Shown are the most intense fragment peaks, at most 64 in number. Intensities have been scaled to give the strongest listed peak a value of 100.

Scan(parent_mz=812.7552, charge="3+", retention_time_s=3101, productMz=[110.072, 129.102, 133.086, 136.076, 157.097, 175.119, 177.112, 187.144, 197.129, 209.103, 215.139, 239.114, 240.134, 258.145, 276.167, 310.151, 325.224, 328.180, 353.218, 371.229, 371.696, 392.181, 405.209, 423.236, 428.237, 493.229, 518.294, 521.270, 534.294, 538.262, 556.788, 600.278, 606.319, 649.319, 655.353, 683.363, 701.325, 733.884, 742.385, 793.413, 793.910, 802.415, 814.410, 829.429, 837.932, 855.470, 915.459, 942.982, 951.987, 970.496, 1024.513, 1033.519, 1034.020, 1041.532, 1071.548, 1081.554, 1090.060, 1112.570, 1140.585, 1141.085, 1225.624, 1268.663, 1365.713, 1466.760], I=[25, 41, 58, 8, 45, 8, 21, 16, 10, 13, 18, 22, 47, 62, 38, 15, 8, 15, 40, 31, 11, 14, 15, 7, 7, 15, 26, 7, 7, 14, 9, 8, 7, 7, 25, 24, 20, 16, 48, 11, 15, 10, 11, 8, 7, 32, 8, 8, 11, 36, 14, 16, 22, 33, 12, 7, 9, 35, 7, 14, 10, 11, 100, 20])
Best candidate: (carb)-LTLYDIAHTPGVAADLSHIETR, probability 0.90
Chemical formula: C107H170N30O35 | Calculated mass: 2435.2445 Da | Mass error: -0.3 ppm | Matched intensity: 88% | Backbone bonds with an ion: 21 of 21 | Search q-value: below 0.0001 | From protein: Malate dehydrogenase, mitochondrial (Mdh2, P08249) | Protein positions: 53-74 | Protein's organism: Mus musculus | Observed mass: 2435.244 Da | Order not fixed by the main ion series: none
Fragment matches: {"y1": 175.119, "y2": 276.167, "y3": 405.209, "y4": 518.294, "y5": 655.353, "y5²⁺": 328.180, "y6": 742.385, "y6²⁺": 371.696, "y7": 855.470, "y7²⁺": 428.237, "y9": 1041.532, "y9²⁺": 521.270, "y10": 1112.570, "y10²⁺": 556.788, "y11²⁺": 606.319, "y12": 1268.663, "y13": 1365.713, "y13²⁺": 683.363, "y15²⁺": 802.415, "y16²⁺": 837.932, "y18²⁺": 951.987, "y19²⁺": 1033.519, "y20²⁺": 1090.060, "y21²⁺": 1140.585, "b1": 157.097, "b2": 258.145, "b3": 371.229, "b4": 534.294, "b5": 649.319, "b8": 970.496, "b9": 1071.548, "b11": 1225.624, "b14": 1466.760, "b14²⁺": 733.884, "y9-NH3": 1024.513, "y15-H2O²⁺": 793.413, "y18-H2O²⁺": 942.982, "y20-NH3²⁺": 1081.554, "b2-H2O": 240.134, "b3-H2O": 353.218, "a1": 129.102, "int(TL-CO)": 187.144, "int(TL-H2O)": 197.129, "int(AH)": 209.103, "int(TL)": 215.139, "int(HT)": 239.114, "int(AHT)": 310.151, "int(LYD)": 392.181, "int(IAHT)": 423.236, "int(TLYD)": 493.229, "immonium H": 110.072, "immonium Y": 136.076, "y15-H2O²⁺+i": 793.910, "y19²⁺+i": 1034.020, "y21²⁺+i": 1141.085}

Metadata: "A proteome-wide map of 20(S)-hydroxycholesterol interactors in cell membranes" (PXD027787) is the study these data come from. Origin (species): Mus musculus. A biotinylated, photoreactive chemoproteomics probe mimicking the osteogenic oxysterol 20(S)-hydroxycholesterol was used to map its protein interactors in membranes of living mouse fibroblasts. Probe pulldowns with competition by 20(S)-hydroxycholesterol and related sterols were quantified by TMT multiplexing or label-free analysis. Biotinylated probe pulldowns from NIH3T3 cell lysates; on-bead reduction, alkylation and trypsin digestion; C18 stage-tip desalting; TMT6/TMT10 labelling or label-free; Orbitrap Eclipse with real-time search and Q Exactive HF. Recorded for this sample: strain: NIH3T3; material: cell lysate; extract: biotinylated 20(S)-hydroxycholesterol probe pulldown. Digested with trypsin. Dissociation method: HCD.